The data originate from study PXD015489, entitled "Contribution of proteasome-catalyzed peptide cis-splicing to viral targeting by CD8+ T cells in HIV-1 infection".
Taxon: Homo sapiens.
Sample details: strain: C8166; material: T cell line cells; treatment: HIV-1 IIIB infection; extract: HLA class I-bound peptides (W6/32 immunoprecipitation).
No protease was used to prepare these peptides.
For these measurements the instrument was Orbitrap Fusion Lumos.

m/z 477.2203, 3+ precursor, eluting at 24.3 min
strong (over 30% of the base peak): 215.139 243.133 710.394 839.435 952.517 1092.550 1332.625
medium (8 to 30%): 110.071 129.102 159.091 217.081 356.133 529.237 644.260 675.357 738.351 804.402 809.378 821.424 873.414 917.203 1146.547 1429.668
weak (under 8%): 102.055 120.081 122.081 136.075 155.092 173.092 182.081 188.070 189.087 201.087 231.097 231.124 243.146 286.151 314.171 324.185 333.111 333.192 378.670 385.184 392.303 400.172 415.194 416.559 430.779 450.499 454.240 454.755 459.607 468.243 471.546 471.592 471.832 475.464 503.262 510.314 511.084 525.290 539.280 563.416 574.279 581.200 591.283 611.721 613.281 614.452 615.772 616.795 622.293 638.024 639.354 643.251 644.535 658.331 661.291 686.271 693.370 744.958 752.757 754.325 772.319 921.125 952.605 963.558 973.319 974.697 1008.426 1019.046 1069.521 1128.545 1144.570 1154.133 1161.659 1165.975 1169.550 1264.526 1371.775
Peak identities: {"333.19": "y2 +KW", "658.33": "y5 +STH", "286.15": "b2 +RE", "415.19": "b3 +E", "529.24": "b4 +N", "644.26": "b5 +D", "772.32": "b6 +Q", "613.28": "b10^2+", "385.18": "y6-NH3^2+", "471.55": "p-NH3^3+", "102.06": "immonium E", "110.07": "immonium H", "159.09": "immonium W"}
Ranked matches:
1) REENDQSTHKW | 90%
PTMs: none | Molecular formula: C59H88N20O22 | Intensity explained: 9% | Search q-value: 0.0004 | From protein: YEATS domain-containing protein 2 (YEATS2, Q9ULM3) | Position in protein: 224-234 | Observed mass: 1428.639 Da | Order not fixed by the main ion series: R1-E2, S7-H9